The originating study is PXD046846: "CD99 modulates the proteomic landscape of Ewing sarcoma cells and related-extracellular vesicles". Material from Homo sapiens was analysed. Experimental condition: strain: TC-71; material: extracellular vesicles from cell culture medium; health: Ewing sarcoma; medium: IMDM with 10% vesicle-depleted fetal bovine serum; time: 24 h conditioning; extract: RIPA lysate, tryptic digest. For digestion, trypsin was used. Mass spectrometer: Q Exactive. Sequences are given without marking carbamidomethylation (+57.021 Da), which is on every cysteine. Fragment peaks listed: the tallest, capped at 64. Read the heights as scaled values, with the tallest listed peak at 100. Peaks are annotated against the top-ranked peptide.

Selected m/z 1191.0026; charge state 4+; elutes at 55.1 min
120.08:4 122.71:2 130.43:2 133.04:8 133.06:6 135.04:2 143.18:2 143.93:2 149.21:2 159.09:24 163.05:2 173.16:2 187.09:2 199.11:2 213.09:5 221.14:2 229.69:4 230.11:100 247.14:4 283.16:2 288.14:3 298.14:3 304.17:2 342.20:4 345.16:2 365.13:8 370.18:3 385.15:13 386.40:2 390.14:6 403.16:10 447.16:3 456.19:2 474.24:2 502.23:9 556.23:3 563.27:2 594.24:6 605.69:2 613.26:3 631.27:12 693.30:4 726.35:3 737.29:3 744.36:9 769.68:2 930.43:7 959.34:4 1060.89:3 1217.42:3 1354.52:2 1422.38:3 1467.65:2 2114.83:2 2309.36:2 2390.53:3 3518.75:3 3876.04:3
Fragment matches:
m/z 230.11: y2
m/z 159.09: imm W
m/z 385.15: b3-H2O
m/z 631.27: b5
m/z 403.16: b3
m/z 744.36: b6
m/z 502.23: b4
m/z 133.04: imm C(cam)
m/z 365.13: int(FGC)
m/z 930.43: b7
m/z 594.24: y5
m/z 390.14: y3
m/z 133.06: y1
m/z 213.09: y2-NH3
m/z 120.08: imm F
m/z 247.14: int(VF)
m/z 342.20: int(VEL)
m/z 693.30: y6
m/z 726.35: b6-H2O
m/z 447.16: y4
m/z 298.14: int(PEA)
m/z 613.26: b5-H2O
m/z 556.23: int(PEAEE)
m/z 288.14: int(TW)
m/z 304.17: int(VFG)
m/z 345.16: int(NMV)
m/z 1467.65: b12-H2O
m/z 474.24: a4
Shortlist:
1. DTWVELWPEAEECQDEENQKQCEDLANFTENMVVFGCPN 0.90
Mass error: +1.9 ppm | Explained intensity: 79% | From protein: Complement C3 (C3, Q2UVX4) | Residues: 1623-1661 | Taxon: Bos taurus | Measured neutral mass: 4759.981 Da